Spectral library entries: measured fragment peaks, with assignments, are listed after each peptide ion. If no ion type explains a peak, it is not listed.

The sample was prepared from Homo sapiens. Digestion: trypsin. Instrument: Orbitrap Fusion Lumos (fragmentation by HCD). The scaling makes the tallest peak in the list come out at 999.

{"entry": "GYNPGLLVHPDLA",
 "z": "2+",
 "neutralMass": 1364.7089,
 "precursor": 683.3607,
 "moz": [136.075,155.081,193.097,212.102,213.087,221.092,307.142,335.136,415.218,516.298,552.277,617.377,651.346,764.431,934.535,1031.587],
 "height": [290,154,731,204,151,355,210,256,330,261,323,617,228,263,231,999],
 "ann": ["imm Y","int(PG)","a2","int(NP)","int(PD)","b2","a3","b3","y4","y10++","y5","int(PGLLVH)","y6","y7","y9","y10"]}
Estimated probability: 99%

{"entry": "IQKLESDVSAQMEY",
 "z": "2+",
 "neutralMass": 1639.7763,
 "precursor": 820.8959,
 "moz": [136.075,182.081,242.150,287.135,293.113,311.124,389.149,442.164,483.329,527.283,600.318,612.372,814.431,913.498,1000.530,1053.563,1071.567,1199.626],
 "height": [258,373,449,304,999,141,140,210,222,131,139,235,247,391,147,151,350,461],
 "ann": ["imm Y","y1","b2","int(SAQ)","y2-H2O","y2","int(QME)","y3","b4","b10-H2O++","b11++","b5","b7","b8","b9","b10-H2O","b10","b11"]}
Estimated probability: 99%

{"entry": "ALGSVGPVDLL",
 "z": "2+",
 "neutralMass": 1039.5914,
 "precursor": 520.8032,
 "moz": [132.102,157.133,185.128,245.186,254.150,311.171,312.155,329.182,353.217,369.177,400.254,410.239,428.250,467.260,485.272,556.331,595.342,613.353,663.382,778.410,796.420],
 "height": [999,794,394,464,198,443,369,229,193,719,197,552,148,277,222,135,169,130,119,375,752],
 "ann": ["y1","a2","b2","y2","int(VGP)","b4-H2O","int(PVD)","b4","int(VGPV)","int(GPVD)","a5","b5-H2O","b5","b6-H2O","b6","y5","y6-H2O","y6","b8-H2O","b9-H2O","b9"]}
Estimated probability: 99%